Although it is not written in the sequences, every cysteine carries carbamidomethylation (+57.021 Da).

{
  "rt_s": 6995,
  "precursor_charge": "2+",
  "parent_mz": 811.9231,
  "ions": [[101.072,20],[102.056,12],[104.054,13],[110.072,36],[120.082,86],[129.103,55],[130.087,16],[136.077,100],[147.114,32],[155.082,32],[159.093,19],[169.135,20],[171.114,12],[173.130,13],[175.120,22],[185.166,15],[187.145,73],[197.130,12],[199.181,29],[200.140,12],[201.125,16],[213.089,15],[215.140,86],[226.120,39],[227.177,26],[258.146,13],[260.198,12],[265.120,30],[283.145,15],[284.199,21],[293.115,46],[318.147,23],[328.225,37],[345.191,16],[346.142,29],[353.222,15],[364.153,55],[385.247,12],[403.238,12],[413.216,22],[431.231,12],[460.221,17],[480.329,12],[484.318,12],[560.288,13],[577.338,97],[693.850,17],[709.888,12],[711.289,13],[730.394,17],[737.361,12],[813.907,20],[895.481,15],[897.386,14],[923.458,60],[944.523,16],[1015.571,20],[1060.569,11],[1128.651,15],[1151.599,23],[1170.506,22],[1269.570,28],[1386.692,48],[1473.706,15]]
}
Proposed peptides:
- YEAMLATIGLFHEK: confident
PTMs: none | Monoisotopic mass: 1621.8174 Da | Bond coverage: 9 of 13 | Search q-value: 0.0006 | Source protein: Tyrosine specific protein phosphatases domain-containing protein (CAALFM_C500750CA, A0A1D8PN11) | Residues: 593-606 | Organism: Candida albicans | Precursor neutral mass: 1621.832 Da | Residues whose order the peaks leave open: Y1-E2, T7-I8, G9-L10, H12-E13
Identified fragments:
147.114: y1
413.216: y3
560.288: y4
730.394: y6
944.523: y8
1015.571: y9
1128.651: y10
293.115: b2
364.153: b3
129.103: y1-H2O
130.087: y1-NH3
258.146: y2-H2O
346.142: b3-H2O
265.120: a2
284.199: int. IGL
385.247: int. TIGL
102.056: immonium E
104.054: immonium M
110.072: immonium H
120.082: immonium F
136.077: immonium Y

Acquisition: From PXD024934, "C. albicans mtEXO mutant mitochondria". The sample was taken from Candida albicans. Sample conditions: material: isolated mitochondria; extract: FASP trypsin digest. Digestion of the proteins employed trypsin. Which instrument and fragmentation? LTQ Orbitrap Elite and HCD.